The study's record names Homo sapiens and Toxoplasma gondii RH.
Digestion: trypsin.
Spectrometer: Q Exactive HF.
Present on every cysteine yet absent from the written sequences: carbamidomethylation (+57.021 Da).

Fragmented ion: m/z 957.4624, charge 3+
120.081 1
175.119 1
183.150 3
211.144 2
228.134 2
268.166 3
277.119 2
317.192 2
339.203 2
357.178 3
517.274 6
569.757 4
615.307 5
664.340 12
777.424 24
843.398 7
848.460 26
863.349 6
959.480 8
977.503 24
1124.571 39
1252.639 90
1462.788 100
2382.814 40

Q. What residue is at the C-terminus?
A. R, that is, arginine.

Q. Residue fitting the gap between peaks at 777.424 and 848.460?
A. They sit 71.036 apart, and that matches alanine (A) (residue mass 71.037).

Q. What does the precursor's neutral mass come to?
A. 2869.365 Da, obtained as 3 × (m/z − 1.00728).

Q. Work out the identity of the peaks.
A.
m/z 120.081: Imm-F
m/z 175.119: y1
m/z 183.150: int(PI-CO)
m/z 211.144: int(PI)
m/z 228.134: b2
m/z 268.166: int(PIG)
m/z 277.119: int(FE)
m/z 317.192: y3
m/z 339.203: int(PIGA)
m/z 357.178: b3
m/z 517.274: y5
m/z 664.340: y6
m/z 777.424: y7
m/z 848.460: y8
m/z 977.503: y9
m/z 1124.571: y10
m/z 1252.639: y12

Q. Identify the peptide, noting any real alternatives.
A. LNEPDM(+15.99)FSGTQATPIGAFEALFAEAAR
Probability: 99%

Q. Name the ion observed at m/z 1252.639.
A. m/z 1252.639 corresponds to y12, i.e. the last 12 residues (GAFEALFAEAAR), charge 1+.

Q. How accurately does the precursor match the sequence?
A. Taking 957.4604 as the calculated m/z, the error equals +2.1 ppm.